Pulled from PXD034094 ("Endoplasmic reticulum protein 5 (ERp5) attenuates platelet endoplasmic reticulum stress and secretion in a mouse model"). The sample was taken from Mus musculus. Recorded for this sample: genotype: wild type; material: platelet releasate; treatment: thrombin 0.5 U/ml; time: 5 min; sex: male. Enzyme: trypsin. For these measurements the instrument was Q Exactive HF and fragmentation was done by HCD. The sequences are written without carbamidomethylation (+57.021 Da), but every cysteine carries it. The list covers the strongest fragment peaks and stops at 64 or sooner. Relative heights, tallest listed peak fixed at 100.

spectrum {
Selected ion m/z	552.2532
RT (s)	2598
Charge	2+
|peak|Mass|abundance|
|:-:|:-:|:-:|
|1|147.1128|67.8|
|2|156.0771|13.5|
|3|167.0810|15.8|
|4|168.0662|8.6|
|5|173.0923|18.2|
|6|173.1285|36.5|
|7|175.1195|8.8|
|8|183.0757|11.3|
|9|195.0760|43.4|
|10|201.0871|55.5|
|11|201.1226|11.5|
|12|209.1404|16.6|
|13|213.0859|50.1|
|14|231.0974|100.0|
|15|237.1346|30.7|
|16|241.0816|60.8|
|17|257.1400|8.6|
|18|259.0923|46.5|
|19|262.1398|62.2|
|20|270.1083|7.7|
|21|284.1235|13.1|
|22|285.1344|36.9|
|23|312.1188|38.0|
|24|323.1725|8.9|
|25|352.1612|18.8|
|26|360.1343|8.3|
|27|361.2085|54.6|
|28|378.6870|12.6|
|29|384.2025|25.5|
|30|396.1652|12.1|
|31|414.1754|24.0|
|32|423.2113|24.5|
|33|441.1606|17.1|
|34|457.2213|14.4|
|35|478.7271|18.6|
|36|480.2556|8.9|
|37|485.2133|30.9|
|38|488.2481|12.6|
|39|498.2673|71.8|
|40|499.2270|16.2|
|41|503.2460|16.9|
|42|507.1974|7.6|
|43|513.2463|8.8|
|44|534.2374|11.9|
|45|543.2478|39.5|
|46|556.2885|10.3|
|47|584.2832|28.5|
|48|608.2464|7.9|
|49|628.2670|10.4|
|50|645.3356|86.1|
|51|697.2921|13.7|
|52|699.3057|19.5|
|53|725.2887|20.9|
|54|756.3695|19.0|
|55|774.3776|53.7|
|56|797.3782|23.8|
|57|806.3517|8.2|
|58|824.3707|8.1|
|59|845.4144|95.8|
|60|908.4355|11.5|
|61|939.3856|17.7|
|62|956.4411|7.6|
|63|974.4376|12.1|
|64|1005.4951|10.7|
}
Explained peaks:
147.1128,y1
173.0923,int(EA-CO)
183.0757,int(EA-H2O)
201.0871,int(EA)
209.1404,int(HV-CO)
231.0974,a2
237.1346,int(HV)
241.0816,b2-H2O
257.1400,int(FH-CO)
259.0923,b2
262.1398,y2
285.1344,int(FH)
312.1188,b3-H2O
323.1725,y5++
352.1612,int(HVD)
361.2085,y3
378.6870,y6-H2O++
384.2025,int(FHV)
396.1652,int(EFH-H2O)
414.1754,int(EFH)
423.2113,y7++
441.1606,b4-H2O
478.7271,y8-H2O++
480.2556,y4-H2O
485.2133,int(AEFH)
498.2673,y4
499.2270,int(FHVD)
513.2463,int(EFHV)
543.2478,parent-H2O++
645.3356,y5
725.2887,b6-H2O
756.3695,y6-H2O
774.3776,y6
845.4144,y7
939.3856,b8-H2O
956.4411,y8-H2O
Possible sequences:
1. EEAEFHVDK | high, 99%
PTMs: none
Calculated mass: 1102.4931 Da
Precursor error: -1.1 ppm
Explained intensity: 74%
Backbone bonds with an ion: 7 of 8
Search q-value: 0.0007
Protein: Alpha-1-antitrypsin 1-2 (Serpina1b, P22599)
Protein's organism: Mus musculus
Specificity: one end was not made by the enzyme
Stretches of unproven order: none